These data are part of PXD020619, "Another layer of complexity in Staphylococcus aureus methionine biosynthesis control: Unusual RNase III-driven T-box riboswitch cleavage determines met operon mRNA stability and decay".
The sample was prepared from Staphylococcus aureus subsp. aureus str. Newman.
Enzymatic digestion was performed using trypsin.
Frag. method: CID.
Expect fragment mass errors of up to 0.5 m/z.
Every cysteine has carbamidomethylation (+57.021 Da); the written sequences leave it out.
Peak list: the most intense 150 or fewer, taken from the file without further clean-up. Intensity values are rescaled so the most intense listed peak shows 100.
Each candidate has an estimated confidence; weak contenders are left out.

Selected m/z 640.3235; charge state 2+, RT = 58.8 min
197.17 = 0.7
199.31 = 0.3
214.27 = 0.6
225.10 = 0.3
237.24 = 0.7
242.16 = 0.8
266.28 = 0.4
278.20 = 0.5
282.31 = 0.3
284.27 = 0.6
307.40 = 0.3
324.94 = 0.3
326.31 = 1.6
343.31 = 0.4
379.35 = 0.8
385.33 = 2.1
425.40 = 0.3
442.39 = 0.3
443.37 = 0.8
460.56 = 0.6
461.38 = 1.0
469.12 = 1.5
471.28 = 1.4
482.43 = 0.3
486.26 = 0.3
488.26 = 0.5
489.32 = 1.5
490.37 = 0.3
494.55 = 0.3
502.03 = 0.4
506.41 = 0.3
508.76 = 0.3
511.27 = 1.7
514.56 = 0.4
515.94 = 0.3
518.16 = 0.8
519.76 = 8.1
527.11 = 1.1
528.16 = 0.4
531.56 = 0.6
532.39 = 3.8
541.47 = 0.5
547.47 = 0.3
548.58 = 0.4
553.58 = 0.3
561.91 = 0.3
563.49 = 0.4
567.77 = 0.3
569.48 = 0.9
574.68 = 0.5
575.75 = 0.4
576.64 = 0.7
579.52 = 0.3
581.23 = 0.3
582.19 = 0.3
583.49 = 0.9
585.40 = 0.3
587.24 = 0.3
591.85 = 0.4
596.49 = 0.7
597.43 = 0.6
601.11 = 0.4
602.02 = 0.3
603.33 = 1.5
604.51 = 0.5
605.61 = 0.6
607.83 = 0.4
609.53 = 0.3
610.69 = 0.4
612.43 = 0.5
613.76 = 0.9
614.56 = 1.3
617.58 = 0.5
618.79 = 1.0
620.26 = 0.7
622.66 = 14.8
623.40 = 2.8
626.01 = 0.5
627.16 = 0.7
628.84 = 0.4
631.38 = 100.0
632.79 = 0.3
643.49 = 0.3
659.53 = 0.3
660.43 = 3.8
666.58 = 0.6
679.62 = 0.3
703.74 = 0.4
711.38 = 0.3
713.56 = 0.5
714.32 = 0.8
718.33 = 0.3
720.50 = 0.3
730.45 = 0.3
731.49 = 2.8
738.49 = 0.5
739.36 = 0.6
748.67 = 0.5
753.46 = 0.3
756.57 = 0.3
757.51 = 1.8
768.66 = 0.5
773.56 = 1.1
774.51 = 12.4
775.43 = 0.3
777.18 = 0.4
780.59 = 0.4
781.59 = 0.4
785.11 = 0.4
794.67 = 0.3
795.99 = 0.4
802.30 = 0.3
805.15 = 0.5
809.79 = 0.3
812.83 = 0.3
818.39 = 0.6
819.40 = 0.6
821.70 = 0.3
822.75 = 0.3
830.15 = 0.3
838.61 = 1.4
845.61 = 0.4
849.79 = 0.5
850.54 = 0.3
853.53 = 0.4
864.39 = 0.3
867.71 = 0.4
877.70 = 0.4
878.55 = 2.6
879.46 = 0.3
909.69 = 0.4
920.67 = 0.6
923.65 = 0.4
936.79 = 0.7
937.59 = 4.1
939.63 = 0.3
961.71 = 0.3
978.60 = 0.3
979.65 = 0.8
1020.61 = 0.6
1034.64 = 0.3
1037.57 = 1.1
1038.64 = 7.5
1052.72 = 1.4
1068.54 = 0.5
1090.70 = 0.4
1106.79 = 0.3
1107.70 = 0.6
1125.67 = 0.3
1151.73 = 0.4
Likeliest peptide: QLTYNQFTEK[+8.0142], firm, 99%
Modifications: a heavy SILAC label on K10
Molecular formula: C51[13C]6H86N12[15N]2O19
Calculated monoisotopic mass: 1278.6336 Da
Mass error: -0.9 ppm
Matched intensity: 62%
Backbone bonds with an ion: 6 of 9
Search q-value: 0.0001
Species: Staphylococcus aureus
Precursor neutral mass: 1278.632 Da
What each peak is: 385.33 = y3, 519.76 = y8++, 532.39 = y4, 631.38 = precursor-H2O++, 660.43 = y5, 731.49 = b6-NH3, 774.51 = y6, 775.43 = y6 isotope, 878.55 = b7-NH3, 879.46 = b7-NH3 isotope, 937.59 = y7, 1038.64 = y8